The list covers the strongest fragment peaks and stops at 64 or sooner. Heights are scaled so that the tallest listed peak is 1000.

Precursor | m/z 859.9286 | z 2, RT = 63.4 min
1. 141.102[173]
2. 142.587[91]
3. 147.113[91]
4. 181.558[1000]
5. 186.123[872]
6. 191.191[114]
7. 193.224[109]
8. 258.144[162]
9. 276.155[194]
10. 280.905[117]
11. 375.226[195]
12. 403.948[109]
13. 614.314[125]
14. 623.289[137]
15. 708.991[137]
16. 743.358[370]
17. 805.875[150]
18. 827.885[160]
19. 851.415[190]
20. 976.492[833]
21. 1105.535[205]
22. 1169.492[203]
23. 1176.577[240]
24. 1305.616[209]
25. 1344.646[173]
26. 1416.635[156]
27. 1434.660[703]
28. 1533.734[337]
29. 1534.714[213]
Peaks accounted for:
147.113,y1
186.123,b1
258.144,y2-H2O
276.155,y2
375.226,y3
614.314,b5
623.289,b10²⁺
743.358,b6
851.415,precursor-NH3²⁺
976.492,y8
1105.535,y9
1176.577,y10
1305.616,y11
1344.646,b11
1416.635,y12-H2O
1434.660,y12
1533.734,y13
Best candidate: (cam)-KVEEAEPEEFVVEK, 65%; K(cam)VEEAEPEEFVVEK, 25%
Positional isomers that this scan does not fully resolve.
Taxon: Mus musculus; Observed mass: 1717.843 Da

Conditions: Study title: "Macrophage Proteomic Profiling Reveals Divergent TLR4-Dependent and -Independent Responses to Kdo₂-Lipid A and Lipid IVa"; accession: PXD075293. The sample under study is from Mus musculus. The proteins were cleaved with trypsin. The mass spectrometer used was LTQ Orbitrap Elite, with HCD as the fragmentation method.